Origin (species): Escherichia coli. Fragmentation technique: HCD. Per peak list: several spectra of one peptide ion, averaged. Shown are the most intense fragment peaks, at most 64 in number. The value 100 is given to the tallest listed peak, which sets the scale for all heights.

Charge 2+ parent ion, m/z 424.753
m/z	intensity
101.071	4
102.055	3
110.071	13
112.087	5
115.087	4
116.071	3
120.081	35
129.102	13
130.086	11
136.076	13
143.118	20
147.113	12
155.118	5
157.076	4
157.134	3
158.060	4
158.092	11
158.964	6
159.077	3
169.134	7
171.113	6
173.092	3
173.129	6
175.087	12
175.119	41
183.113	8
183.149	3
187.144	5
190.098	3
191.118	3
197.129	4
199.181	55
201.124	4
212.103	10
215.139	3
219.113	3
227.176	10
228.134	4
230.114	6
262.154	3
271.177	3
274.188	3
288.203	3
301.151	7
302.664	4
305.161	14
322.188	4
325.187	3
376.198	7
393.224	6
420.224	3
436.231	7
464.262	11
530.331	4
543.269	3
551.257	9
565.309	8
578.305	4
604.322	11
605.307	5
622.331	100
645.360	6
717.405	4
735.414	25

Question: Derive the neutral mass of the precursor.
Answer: By the relation M = (m/z − 1.00728) × 2, M is 847.491 Da.

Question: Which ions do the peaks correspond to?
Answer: 175.119: y1; 322.188: y2; 393.224: y3; 464.262: y4; 565.309: y5; 622.331: y6; 735.414: y7; 227.176: b2; 158.092: y1-17; 305.161: y2-17; 376.198: y3-17; 604.322: y6-18; 605.307: y6-17; 302.664: y6-18(2+); 717.405: y7-18; 199.181: a2; 143.118: LG-28 internal; 159.077: GT internal; 171.113: LG internal; 173.092: TA internal; 191.118: AF-28 internal; 212.103: GTA-18 internal; 219.113: AF internal; 230.114: GTA internal; 301.151: GTAA internal; 112.087: immonium R-17; 120.081: immonium F

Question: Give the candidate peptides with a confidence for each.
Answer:
  LLGTAAFR | 99%

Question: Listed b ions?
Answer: b2.

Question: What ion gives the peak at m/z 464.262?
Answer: m/z 464.262 is due to y4, that is, the last 4 residues (AAFR), charge 1+.

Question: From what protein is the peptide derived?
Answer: N-acetylmuramoyl-L-alanine amidase AmiA (amiA, P36548), residues 254 to 261.